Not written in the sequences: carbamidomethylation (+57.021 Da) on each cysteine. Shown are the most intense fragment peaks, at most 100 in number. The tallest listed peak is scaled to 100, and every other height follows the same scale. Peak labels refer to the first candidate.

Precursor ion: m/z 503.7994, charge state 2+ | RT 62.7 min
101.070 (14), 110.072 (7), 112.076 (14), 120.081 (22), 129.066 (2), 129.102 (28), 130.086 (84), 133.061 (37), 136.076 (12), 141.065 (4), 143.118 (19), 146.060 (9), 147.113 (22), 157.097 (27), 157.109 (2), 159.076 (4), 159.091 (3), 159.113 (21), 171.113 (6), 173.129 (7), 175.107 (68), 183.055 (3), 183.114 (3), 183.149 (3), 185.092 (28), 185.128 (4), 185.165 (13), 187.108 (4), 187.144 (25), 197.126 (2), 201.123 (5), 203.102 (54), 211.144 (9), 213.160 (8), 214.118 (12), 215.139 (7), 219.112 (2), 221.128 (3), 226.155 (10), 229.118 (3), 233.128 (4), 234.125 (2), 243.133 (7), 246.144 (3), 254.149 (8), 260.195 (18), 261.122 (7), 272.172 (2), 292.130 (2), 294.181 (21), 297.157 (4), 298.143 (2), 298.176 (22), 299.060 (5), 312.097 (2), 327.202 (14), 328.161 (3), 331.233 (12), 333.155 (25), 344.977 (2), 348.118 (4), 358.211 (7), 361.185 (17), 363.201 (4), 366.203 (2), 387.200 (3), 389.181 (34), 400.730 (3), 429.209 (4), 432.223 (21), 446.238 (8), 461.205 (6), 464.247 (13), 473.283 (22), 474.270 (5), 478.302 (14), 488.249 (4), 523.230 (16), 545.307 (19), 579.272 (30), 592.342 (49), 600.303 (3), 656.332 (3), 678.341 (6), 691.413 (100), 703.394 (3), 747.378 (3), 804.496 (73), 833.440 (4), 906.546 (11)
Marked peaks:
147.113	y1
260.195	y2
331.233	y3
478.302	y4
592.342	y5
691.413	y6
804.496	y7
203.102	b2
129.102	y1-H2O
130.086	y1-NH3
185.092	b2-H2O
298.176	b3-H2O
175.107	a2
185.128	internal-AL
185.165	internal-IV-CO
187.144	internal-TI-CO
197.126	internal-TI-H2O
213.160	internal-IV
214.118	internal-VN
215.139	internal-TI
219.112	internal-FA
327.202	internal-IVN
333.155	internal-NFA
361.185	internal-VNF
432.223	internal-VNFA
446.238	internal-NFAL
474.270	internal-IVNF
120.081	immonium F
Candidates, best first:
1. TTIVNFALK (99%)
Modifications: none | Molecular formula: C47H79N11O13 | Mass error: -1.6 ppm | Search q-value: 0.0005 | Precursor neutral mass: 1005.584 Da | Order not fixed by the main ion series: none

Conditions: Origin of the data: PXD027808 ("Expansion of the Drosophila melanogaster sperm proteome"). The specimen is from Drosophila melanogaster. Sample conditions: strain: w1118; material: sperm from seminal vesicles; time: 7 days old; medium: cornmeal medium. Protease used: trypsin. Which instrument? Q Exactive.